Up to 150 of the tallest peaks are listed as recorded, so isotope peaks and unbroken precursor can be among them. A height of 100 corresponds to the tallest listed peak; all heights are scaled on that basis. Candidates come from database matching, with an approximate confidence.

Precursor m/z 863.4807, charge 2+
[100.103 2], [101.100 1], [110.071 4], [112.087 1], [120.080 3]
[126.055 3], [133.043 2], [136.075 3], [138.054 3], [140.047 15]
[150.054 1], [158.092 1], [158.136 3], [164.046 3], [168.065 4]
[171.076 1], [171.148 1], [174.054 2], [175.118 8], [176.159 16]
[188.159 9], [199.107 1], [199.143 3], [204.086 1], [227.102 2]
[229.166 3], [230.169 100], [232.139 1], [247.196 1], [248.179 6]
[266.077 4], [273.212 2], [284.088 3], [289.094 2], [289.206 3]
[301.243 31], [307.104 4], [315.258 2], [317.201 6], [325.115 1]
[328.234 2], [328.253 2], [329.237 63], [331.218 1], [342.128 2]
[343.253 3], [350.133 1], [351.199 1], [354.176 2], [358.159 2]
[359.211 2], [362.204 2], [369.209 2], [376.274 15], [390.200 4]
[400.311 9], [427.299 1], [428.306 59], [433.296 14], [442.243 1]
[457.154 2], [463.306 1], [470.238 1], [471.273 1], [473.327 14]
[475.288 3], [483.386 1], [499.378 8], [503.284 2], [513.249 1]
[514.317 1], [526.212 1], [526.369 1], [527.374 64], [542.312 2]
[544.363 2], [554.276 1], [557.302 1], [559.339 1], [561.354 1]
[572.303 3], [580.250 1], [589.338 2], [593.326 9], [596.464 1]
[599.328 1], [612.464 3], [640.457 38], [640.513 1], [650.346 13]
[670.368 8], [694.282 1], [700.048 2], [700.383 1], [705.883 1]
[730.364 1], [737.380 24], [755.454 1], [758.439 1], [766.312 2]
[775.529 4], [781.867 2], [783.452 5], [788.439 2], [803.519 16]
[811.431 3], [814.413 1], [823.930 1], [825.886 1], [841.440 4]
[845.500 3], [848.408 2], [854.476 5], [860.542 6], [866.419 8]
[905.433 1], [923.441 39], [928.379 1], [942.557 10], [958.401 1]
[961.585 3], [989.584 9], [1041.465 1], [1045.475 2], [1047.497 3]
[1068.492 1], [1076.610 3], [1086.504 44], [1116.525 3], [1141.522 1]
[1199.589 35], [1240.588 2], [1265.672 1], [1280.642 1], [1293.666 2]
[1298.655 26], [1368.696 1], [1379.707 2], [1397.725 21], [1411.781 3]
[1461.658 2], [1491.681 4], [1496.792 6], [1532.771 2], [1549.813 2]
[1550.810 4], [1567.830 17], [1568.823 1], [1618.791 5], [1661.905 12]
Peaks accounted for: 230.169 = whole tag; 527.374 = b3; 329.237 = b1; 428.306 = b2; 1086.504 = y8; 923.441 = y7; 640.457 = b4; 1199.589 = y9; 301.243 = a1; 1298.655 = y10; 737.380 = y5; 1397.725 = y11; 803.519 = b5; 376.274 = y1; 433.296 = y2; 650.346 = y4; 400.311 = a2; 593.326 = y3; 989.584 = b7; 866.419 = y6; 499.378 = a3; 860.542 = b6; 854.476 = precursor-H2O^2; 775.529 = a5; 612.464 = a4; 136.075 = Y immonium; 199.143 = internal-VV; 475.288 = internal-VVLY; 1076.610 = b8; 961.585 = a7; 133.043 = C(cam) immonium; 1293.666 = b10; 1379.707 = y11-H2O; 848.408 = y6-H2O; 350.133 = internal-YGE; 1068.492 = y8-H2O; 1265.672 = a10; 905.433 = y7-H2O; 171.148 = internal-VV-CO; 1280.642 = y10-H2O
Putative IDs:
1. [TMT6plex]-VVVLYGESGC[Carbamidomethyl]GK[TMT6plex]: secure
PTMs: a TMT 6/10/11-plex tag on the N-terminus, carbamidomethylation on C10 and a TMT 6/10/11-plex tag on K12
Elemental formula: C71[13C]8H130N16[15N]2O22S
Theoretical neutral mass: 1724.9537 Da
Error: -4.0 ppm
Cleavages seen: 11 of 11
From protein: NACHT domain-containing protein (NEMVEDRAFT_v1g60625, A7RNA8)
Species: Nematostella vectensis

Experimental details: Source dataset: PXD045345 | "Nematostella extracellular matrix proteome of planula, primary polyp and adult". Organism(s): Nematostella vectensis. Recorded for this sample: material: decellularized mesoglea (extracellular matrix). Proteins were subjected to digestion with trypsin. Instrument of acquisition: Q Exactive.